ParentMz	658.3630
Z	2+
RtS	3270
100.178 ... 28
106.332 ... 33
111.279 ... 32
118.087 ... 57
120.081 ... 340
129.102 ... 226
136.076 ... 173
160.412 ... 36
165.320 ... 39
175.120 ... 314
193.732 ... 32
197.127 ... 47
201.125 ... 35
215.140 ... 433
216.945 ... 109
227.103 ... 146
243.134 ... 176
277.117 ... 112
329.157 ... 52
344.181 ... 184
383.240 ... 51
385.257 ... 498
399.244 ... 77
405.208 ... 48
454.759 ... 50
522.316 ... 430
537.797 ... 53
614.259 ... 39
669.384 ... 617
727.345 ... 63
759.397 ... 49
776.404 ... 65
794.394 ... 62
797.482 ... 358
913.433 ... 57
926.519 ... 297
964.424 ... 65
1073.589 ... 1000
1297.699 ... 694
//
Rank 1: EIFEKFHPIR
Estimated probability: 0.99
Also possible: -
Modified residues: none
Elemental formula: C63H94N16O15
Calculated monoisotopic mass: 1314.7085 Da
Precursor error: +2.3 ppm
Intensity explained: 66%
Backbone bonds with an ion: 7 of 9
Observed mass: 1314.711 Da
Order not shown by the fragments: E1-I2, P8-I9
Peaks accounted for:
ion	m/z
y_1 +R	175.120
y_3 +PI	385.257
y_4 +H	522.316
y_5 +F	669.384
y_6 +K	797.482
y_6²⁺	399.244
y_7 +E	926.519
y_8 +F	1073.589
b_2 +EI	243.134
y_7-H2O²⁺	454.759
b_6-H2O	776.404
a_2	215.140
internal FE	277.117
immonium F	120.081

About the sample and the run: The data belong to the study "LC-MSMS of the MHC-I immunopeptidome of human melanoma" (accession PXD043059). Sample origin: Homo sapiens. The sample: extract: MHC class I immunoprecipitated peptides. Digestion enzyme: none used. MS used: orbitrap.